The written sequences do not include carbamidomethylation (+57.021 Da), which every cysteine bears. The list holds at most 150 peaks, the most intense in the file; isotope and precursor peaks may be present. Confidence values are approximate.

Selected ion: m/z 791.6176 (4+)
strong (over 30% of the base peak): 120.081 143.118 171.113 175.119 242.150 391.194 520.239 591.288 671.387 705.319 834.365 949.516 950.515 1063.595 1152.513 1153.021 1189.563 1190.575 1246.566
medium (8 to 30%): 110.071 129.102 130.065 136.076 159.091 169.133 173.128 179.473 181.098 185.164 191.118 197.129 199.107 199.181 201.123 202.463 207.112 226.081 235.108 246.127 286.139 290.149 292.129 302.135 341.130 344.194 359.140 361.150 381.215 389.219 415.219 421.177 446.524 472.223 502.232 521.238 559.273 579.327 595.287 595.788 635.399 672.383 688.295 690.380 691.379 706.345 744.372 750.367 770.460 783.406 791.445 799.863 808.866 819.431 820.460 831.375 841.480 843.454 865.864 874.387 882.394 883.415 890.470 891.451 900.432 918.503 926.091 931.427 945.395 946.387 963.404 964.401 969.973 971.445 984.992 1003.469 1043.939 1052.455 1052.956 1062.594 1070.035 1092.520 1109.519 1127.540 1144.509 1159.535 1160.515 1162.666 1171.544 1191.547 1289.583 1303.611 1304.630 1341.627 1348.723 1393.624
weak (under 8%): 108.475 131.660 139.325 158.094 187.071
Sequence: GIAFPTCISINEICGHFSPVEENAETDR
Reliability: 0.99
Formula: C135H207N37O47S2; Calculated mass: 3162.4386 Da; Mass error: +0.8 ppm; Bond coverage: 15 of 27; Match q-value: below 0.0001; Order not fixed by the main ion series: G1-I2, P5-I8, S9-I10, N11-H16, P19-V20, N23-A24
Fragment annotation: 110.071: H immonium | 120.081: F immonium | 143.118: a2 | 158.094: y1-NH3 | 171.113: b2 | 175.119: y1 | 242.150: b3 | 290.149: y2 | 302.135: internal AET | 341.130: internal PTC-H2O | 359.140: internal PTC | 389.219: b4 | 391.194: y3 | 472.223: internal PTCI | 502.232: y4-H2O | 520.239: y4 | 521.238: y4 iso1 | 688.295: y6-NH3 | 705.319: y6 | 834.365: y7 | 865.864: y15-NH3^2+ | 945.395: y8-H2O | 946.387: y8-NH3 | 963.404: y8 | 964.401: y8 iso1 | 1043.939: y18-NH3^2+ | 1052.455: y18^2+ | 1052.956: y18^2+ iso1 | 1092.520: b20-NH3^2+ | 1152.513: y20^2+ | 1153.021: y20^2+ iso1 | 1159.535: y10 | 1246.566: y11 | 1393.624: y12

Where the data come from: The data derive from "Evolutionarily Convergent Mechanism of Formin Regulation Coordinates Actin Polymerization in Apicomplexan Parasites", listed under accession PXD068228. organism=Toxoplasma gondii ME49. Experimental condition: strain: ME49; extract: in-gel tryptic digest. Protease: trypsin. The instrument was Orbitrap Eclipse.